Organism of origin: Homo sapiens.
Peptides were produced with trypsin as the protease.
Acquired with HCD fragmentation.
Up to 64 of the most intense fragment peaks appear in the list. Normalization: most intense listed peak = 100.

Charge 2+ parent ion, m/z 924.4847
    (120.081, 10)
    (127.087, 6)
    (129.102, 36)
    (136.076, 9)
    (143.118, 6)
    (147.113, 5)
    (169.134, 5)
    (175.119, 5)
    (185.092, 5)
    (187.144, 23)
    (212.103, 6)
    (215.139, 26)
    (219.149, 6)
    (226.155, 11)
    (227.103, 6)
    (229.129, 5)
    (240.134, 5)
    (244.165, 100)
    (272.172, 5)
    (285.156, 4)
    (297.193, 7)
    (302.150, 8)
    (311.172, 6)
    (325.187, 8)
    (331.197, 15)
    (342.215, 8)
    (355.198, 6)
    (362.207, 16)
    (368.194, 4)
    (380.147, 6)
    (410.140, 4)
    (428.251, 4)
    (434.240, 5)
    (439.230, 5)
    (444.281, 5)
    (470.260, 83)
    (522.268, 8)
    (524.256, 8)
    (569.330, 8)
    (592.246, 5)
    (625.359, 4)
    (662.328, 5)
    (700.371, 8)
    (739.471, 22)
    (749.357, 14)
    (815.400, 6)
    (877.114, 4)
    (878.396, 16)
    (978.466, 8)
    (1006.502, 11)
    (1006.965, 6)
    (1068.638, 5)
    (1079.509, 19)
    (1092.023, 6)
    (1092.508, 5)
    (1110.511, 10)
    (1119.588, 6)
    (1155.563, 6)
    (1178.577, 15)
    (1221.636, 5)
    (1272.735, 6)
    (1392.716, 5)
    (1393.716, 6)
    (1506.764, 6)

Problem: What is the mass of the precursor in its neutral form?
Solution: Taking the proton mass 1.00728 off the m/z and then multiplying by 2 gives 1846.955 Da.

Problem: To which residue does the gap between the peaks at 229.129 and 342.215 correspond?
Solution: It works out to 113.086, which fits leucine or isoleucine (L/I) (residue mass 113.084).

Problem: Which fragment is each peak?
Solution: 147.113 is y1 +K; 244.165 is y2 +P; 470.260 is y4 +PE; 569.330 is y5 +V; 700.371 is y6 +M; 815.400 is y7 +D; 978.466 is y8 +Y; 1079.509 is y9 +T; 1178.577 is y10 +V; 1392.716 is y12 +TL; 1506.764 is y13 +N; 229.129 is b2 +(carb)-KG; 342.215 is b3 +I; 129.102 is y1-H2O; 226.155 is y2-H2O; 355.198 is y3-H2O; 212.103 is b2-NH3; 325.187 is b3-NH3; 439.230 is b4-NH3; 187.144 is internal TL-CO; 215.139 is internal TL; 227.103 is internal PE; 285.156 is internal GIN; 380.147 is internal TYD; 410.140 is internal YDM; 428.251 is internal NTLV; 136.076 is imm. Y; 1393.716 is y12 M+1

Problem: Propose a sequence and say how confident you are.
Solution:
* (carb)-KGINTLVTYDMVPEPK (99%)

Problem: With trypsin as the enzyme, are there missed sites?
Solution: 1 skipped, after K1.